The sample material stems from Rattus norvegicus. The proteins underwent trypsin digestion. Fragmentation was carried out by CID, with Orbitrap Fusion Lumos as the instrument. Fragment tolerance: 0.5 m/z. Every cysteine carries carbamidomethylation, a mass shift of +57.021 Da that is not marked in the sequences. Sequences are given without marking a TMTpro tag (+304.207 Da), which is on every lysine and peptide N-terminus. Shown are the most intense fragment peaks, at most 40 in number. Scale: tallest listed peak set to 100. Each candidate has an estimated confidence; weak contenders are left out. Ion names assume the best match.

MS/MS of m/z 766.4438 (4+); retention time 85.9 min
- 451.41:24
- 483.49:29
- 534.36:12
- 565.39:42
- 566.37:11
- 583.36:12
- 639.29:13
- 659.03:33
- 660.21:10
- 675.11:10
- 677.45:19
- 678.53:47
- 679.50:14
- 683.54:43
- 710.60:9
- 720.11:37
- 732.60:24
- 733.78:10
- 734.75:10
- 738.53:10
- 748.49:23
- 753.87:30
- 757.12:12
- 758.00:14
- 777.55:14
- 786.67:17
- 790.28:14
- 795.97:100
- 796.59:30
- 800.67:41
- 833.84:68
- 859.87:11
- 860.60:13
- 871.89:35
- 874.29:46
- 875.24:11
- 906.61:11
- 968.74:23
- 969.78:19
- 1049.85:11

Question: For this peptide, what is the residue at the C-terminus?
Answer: It is lysine (K).

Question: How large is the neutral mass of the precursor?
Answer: 3061.746 Da, i.e. (m/z − 1.00728) × 4.

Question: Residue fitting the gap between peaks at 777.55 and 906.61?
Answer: Delta = 129.06; match: glutamate (E) (residue mass 129.04).

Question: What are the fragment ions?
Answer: y_1 +K at 451.41 | y_2 +N at 565.39 | y_3 +L at 678.53 | y_4 +V at 777.55 | y_5 +E at 906.61 | y_9(2+) at 659.03 | y_16(2+) at 1049.85 | b_3(2+) +KLD at 483.49 | b_7(2+) at 683.54 | b_9(2+) +PH at 800.67 | b_10(2+) +F at 874.29 | b_10(3+) at 583.36 | b_12(3+) +PA at 639.29 | b_13(3+) +N at 677.45 | b_14(3+) +Q at 720.11 | b_16(3+) +EV at 795.97 | b_17(3+) +L at 833.84 | b_18(3+) +N at 871.89 | b_9(3+) or y_11(3+) at 534.36 | y_2 iso1 at 566.37 | y_3 iso1 at 679.50

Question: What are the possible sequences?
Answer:
1. KLDGETIPHFPANQEVLNK: 99%

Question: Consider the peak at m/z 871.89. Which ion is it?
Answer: Peak m/z 871.89 -> b_18(3+): the first 18 residues (KLDGETIPHFPANQEVLN), charge 3+.

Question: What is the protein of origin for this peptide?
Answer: Adenylosuccinate synthetase isozyme 2 (Adss2, A6JGD7), residues 379 to 397.